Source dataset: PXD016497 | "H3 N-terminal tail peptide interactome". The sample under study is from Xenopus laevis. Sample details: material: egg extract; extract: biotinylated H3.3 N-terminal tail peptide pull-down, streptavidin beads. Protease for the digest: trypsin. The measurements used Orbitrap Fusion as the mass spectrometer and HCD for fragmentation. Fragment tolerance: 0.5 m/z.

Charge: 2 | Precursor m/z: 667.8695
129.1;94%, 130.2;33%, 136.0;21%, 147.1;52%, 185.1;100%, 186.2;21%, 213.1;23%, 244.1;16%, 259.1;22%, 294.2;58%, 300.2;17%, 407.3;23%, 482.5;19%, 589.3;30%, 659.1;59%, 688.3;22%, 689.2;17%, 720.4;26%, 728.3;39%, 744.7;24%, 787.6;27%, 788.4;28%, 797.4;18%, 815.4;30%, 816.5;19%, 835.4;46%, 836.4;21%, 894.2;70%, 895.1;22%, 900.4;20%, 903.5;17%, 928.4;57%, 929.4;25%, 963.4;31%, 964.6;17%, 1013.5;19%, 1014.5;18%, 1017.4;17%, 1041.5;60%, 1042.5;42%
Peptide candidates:
#1 REDIVDSILFK, near certain
Modifications: none; Calculated monoisotopic mass: 1333.7242 Da; Precursor mass error: +0.2 ppm; Cleavages seen: 5 of 10; Precursor neutral mass: 1333.724 Da; Order not fixed by the main ion series: R1-D6
Peak assignments: 129.1 a1, 1041.5 b9, 659.1 precursor-H2O²⁺, 294.2 y2, 928.4 b8, 147.1 y1, 1042.5 b9+i, 728.3 b6, 815.4 b7, 929.4 b8+i, 407.3 y3, 900.4 a8, 816.5 b7+i, 797.4 b7-H2O